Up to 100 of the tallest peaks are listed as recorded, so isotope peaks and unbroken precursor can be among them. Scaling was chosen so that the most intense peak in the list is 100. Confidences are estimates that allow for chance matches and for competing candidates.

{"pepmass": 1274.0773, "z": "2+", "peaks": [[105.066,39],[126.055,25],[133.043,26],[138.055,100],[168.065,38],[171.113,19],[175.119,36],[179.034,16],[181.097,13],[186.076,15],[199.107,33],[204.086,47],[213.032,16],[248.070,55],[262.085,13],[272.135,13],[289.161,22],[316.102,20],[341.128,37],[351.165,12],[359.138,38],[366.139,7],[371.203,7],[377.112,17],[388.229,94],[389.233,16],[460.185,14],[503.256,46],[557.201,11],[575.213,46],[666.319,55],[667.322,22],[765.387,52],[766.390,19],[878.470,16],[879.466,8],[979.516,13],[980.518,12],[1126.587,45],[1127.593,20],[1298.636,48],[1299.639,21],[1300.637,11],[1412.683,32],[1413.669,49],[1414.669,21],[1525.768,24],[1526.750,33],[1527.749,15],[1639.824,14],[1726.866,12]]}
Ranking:
- SC(cam)PTC(cam)TDSLLNGDFTIVYDVNR - 99%
Formula: C107H167N29O39S2
Theoretical neutral mass: 2546.1417 Da
Precursor error: -0.7 ppm
Protein match: Inter-alpha-trypsin inhibitor heavy chain H3 (Itih3, Q63416)
Position in protein: 235-256
Organism: Rattus norvegicus
Precursor neutral mass: 2546.140 Da
Matched peaks:
| m/z | ion |
|---|---|
| 175.119 | y1 |
| 289.161 | y2 |
| 388.229 | y3 |
| 503.256 | y4 |
| 666.319 | y5 |
| 765.387 | y6 |
| 878.470 | y7 |
| 979.516 | y8 |
| 1126.587 | y9 |
| 1298.636 | y11 |
| 1412.683 | y12 |
| 1525.768 | y13 |
| 248.070 | b2 |
| 272.135 | y2-NH3 |
| 371.203 | y3-NH3 |
| 171.113 | int PT-CO |
| 181.097 | int PT-H2O |
| 199.107 | int PT |
| 262.085 | int TC(cam) |
| 341.128 | int C(cam)PT-H2O |
| 359.138 | int C(cam)PT |
| 377.112 | int C(cam)TD |
| 460.185 | int PTC(cam)T |
| 575.213 | int PTC(cam)TD |
| 133.043 | imm C(cam) |
| 389.233 | y3 M+1 |
| 667.322 | y5 M+1 |
| 766.390 | y6 M+1 |
| 879.466 | y7 M+1 |
| 980.518 | y8 M+1 |
| 1127.593 | y9 M+1 |
| 1299.639 | y11 M+1 |
| 1300.637 | y11 M+2 |

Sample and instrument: Sample origin: Rattus norvegicus. Sample details: method: nanoLC-MS/MS, data-dependent acquisition, label-free. Peptides were produced with trypsin as the protease.